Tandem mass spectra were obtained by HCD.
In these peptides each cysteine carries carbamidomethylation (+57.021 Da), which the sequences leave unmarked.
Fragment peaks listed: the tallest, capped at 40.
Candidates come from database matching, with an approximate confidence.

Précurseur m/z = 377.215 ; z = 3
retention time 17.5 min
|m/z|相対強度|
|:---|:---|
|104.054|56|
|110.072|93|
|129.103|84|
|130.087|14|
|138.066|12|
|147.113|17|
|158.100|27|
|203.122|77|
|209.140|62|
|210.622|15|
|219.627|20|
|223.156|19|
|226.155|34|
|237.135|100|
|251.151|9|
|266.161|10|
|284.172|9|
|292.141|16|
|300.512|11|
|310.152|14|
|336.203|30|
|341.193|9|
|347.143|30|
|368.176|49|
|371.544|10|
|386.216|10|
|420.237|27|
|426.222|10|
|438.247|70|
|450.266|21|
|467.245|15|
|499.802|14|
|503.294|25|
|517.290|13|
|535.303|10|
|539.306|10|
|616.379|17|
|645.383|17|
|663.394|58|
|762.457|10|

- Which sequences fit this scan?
  1. MVHVPKPGHK | near certain, 99%

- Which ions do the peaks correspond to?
  y1 at 147.113; y2 at 284.172; y3 at 341.193; y4 at 438.247; y4²⁺ at 219.627; y6 at 663.394; y7 at 762.457; y8²⁺ at 450.266; y8³⁺ at 300.512; y9²⁺ at 499.802; b3 at 368.176; b4 at 467.245; y1-H2O at 129.103; y1-NH3 at 130.087; y2-H2O at 266.161; y4-H2O at 420.237; b7-H2O²⁺ at 386.216; a2 at 203.122; int(VH-CO) at 209.140; int(PK) at 226.155; int(VH) at 237.135; int(PGH) at 292.141; int(VHV) at 336.203; int(PKPGH) at 517.290; immonium M at 104.054; immonium H at 110.072